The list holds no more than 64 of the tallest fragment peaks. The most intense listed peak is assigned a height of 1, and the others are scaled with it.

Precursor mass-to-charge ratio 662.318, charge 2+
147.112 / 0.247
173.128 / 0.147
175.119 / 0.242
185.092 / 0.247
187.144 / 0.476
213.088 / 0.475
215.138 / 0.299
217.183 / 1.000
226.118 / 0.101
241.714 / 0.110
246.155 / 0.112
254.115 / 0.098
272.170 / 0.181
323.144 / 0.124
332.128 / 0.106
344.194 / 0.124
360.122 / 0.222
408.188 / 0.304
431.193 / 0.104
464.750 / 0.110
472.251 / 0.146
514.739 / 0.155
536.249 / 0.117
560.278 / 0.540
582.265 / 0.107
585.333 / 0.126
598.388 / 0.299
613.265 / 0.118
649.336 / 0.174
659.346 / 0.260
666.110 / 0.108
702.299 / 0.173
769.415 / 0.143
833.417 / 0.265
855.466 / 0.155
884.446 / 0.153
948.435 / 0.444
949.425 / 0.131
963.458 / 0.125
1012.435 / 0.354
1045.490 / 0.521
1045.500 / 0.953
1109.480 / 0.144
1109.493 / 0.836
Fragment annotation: y1 at 147.112 | y3 at 408.188 | y4 at 536.249 | y5 at 649.336 | y8 at 1012.435 | y9 at 1109.493 | b2 at 215.138 | y3-CH4SO at 344.194 | y4-CH4SO at 472.251 | y5-CH4SO at 585.333 | y7-CH4SO at 833.417 | y9-CH4SO at 1045.500 | a2 at 187.144 | internal PDM(ox) at 360.122
ID: ITPDM(ox)TLQNM(ox)K 99%
PTMs: oxidation on M5 and oxidation on M10
Chemical formula: C54H94N14O20S2
Theoretical neutral mass: 1322.6210 Da
Explained intensity: 41%
Cleavages seen: 6 of 10
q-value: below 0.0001
Source protein: E3 SUMO-protein ligase RanBP2 (RANBP2, P49792)
Residues: 2386-2396
Organism: Homo sapiens
Precursor neutral mass: 1322.621 Da
Order taken from the database: I1-T2, D4-T6, N9-M10

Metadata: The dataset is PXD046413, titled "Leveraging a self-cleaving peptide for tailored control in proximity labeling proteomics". The origin of the sample is Homo sapiens. Sample conditions: material: cells; extract: streptavidin pull-down of biotinylated proteins. Protease used: trypsin. The instrument was Q Exactive HF. Where isotope peaks gave a fragment's charge, it was converted to its singly charged m/z.